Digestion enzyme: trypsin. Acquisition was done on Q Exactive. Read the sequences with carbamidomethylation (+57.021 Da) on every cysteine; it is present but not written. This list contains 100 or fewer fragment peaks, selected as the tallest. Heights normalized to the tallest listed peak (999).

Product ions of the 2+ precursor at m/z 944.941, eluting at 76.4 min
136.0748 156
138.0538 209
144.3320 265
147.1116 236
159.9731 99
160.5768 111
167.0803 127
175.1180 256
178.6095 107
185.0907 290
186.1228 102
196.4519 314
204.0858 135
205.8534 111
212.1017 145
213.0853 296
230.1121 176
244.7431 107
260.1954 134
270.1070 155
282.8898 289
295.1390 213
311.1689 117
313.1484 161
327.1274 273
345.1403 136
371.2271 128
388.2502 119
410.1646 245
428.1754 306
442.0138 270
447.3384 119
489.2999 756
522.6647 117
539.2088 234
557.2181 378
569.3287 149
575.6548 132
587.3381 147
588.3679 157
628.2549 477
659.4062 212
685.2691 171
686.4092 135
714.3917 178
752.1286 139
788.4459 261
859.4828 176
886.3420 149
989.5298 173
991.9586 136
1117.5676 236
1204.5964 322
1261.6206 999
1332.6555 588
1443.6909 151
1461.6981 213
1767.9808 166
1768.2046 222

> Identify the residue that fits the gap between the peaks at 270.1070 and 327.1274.
The spacing comes out at 57.0204. That corresponds to glycine (G), residue mass 57.0215.

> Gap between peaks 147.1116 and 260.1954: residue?
Gap 113.0838: leucine or isoleucine (L/I), residue mass 113.0841.

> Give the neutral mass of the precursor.
The m/z less the proton mass (1.00728), all multiplied by 2, is 1887.867 Da.

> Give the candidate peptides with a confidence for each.
DPGGTEAGSEEAEAVTQLK
Probability correct: 99%
Close rivals: none

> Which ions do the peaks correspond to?
- 1261.6206: y12
- 489.2999: y4
- 1332.6555: y13
- 628.2549: b7
- 557.2181: b6
- 1204.5964: y11
- 428.1754: b5
- 213.0853: b2
- 185.0907: a2
- 327.1274: b4
- 788.4459: y7
- 410.1646: b5-H2O
- 1117.5676: y10
- 147.1116: y1
- 539.2088: b6-H2O
- 1461.6981: y14
- 659.4062: y6
- 859.4828: y8
- 230.1121: int TQ
- 685.2691: b8
- 313.1484: int PGGT
- 588.3679: y5
- 270.1070: b3
- 1443.6909: y14-H2O
- 212.1017: int PGG
- 345.1403: int GGTE
- 260.1954: y2
- 371.2271: y3-NH3
- 388.2502: y3